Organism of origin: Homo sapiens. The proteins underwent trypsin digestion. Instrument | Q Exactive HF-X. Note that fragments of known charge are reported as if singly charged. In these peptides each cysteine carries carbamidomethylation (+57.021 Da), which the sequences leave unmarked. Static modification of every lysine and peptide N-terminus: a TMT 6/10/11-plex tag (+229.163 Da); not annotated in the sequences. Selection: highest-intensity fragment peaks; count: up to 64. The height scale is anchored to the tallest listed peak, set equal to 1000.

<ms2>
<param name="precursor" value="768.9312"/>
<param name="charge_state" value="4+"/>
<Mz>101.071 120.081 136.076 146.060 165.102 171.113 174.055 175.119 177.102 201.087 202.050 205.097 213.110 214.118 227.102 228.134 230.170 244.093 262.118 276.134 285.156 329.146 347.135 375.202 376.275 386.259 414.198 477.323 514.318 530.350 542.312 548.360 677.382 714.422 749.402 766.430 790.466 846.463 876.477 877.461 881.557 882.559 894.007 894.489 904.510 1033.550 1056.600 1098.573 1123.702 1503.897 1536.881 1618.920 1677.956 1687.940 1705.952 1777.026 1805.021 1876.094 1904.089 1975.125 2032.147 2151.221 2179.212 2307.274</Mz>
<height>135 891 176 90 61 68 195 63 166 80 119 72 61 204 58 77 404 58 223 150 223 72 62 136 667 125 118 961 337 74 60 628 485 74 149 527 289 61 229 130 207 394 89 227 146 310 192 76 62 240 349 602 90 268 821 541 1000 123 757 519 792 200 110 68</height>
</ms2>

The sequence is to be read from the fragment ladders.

For the precursor at m/z 768.9312 in charge state 4+, the neutral mass is 3071.696 Da.

y ions read from the C-terminal end; the starting point is water plus a proton (19.018):
y1 376.275: +357.257 = K(+229.16)
y2 477.323: +101.048 = T
y3 548.360: +71.037 = A
y ion 766.430: +218.070 = perhaps A + M(+15.99), or M + S (order unknown)
y ion 894.489: +128.059 = Q
y ion 1098.573: +204.084 = perhaps F + G (order unknown)
How far from the last y ion to MH+? 1974.13 = a gap of unknown composition

b ladder, starting at 1.007 for a proton, read from the N-terminus:
b ion 386.259: +385.252 = perhaps R, or G + V, after taking off the terminal +229.16 (order unknown)
b ion 514.318: +128.059 = Q
b ion 677.382: +163.064 = Y
b ion 790.466: +113.084 = L/I
b ion 904.510: +114.044 = N
b ion 1033.550: +129.040 = E
b ion 1503.897: +470.347 = perhaps K(+229.16) + L/I (order unknown)
b ion 1618.920: +115.023 = D
b ion 1705.952: +87.032 = S
b ion 1805.021: +99.069 = V
b ion 1904.089: +99.068 = V
b ion 1975.125: +71.036 = A
b ion 2032.147: +57.022 = G
b ion 2179.212: +147.065 = F
b ion 2307.274: +128.062 = Q

So far the sequence reads <gap 385.252>QYLNE<gap 470.347>DSVVAGFQ<gap 218.070>ATK, with masses in place of the unread parts. Mass does not tell L from I, so L stands for either.

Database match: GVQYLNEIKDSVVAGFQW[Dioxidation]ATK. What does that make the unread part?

The gap of 385.252 is [TMT6plex]-GV, calculated 385.253.
The gap of 470.347 is IK[TMT6plex], calculated 470.342.
The gap of 218.070 is W[Dioxidation], calculated 218.069.
Calculated mass 3071.690 Da; observed 3071.696 Da.

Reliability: probable, 90%
Fragment matches: immonium Q = 101.071 | immonium F = 120.081 | immonium Y = 136.076 | internal-VA = 171.113 | internal-GF-CO = 177.102 | internal-GF = 205.097 | internal-VQ = 228.134 | tag ion = 230.170 | internal-NE = 244.093 | internal-FQ = 276.134 | internal-QW[Dioxidation] = 347.135 | y4-NH3++ = 375.202 | y1 = 376.275 | b2 = 386.259 | y2 = 477.323 | b3 = 514.318 | y3-H2O = 530.350 | y3 = 548.360 | b4 = 677.382 | y4-NH3 = 749.402 | y4 = 766.430 | b5 = 790.466 | y5-H2O = 876.477 | y5-NH3 = 877.461 | b12-H2O++ = 894.007 | y5 = 894.489 | b6 = 904.510 | b7 = 1033.550 | y7 = 1098.573 | b9 = 1503.897 | b10 = 1618.920 | a11 = 1677.956 | b11-H2O = 1687.940 | b11 = 1705.952 | a12 = 1777.026 | b12 = 1805.021 | a13 = 1876.094 | b13 = 1904.089 | b14 = 1975.125 | b15 = 2032.147 | a16 = 2151.221 | b16 = 2179.212 | b17 = 2307.274